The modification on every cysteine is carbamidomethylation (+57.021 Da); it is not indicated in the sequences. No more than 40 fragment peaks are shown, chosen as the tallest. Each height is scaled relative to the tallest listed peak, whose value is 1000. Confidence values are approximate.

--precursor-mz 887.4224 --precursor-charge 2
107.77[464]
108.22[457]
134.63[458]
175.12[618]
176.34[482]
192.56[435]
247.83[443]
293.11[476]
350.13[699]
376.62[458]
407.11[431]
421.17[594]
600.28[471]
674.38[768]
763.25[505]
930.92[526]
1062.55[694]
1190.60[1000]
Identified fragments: 175.12 = y1 +R, 674.38 = y5, 1062.55 = y9, 1190.60 = y11 +GA, 293.11 = b2 +(+42.01)-YS, 350.13 = b3 +G, 421.17 = b4 +A
ID: (+42.01)-YSGAYGASVSDEELKR
P(correct): 0.40

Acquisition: Sample from Homo sapiens. The sample: run type: fraction series; material: kidney cortex biopsy, pooled; fraction: gel slice 19. Enzyme used for proteolysis: trypsin. Which instrument? Q Exactive HF.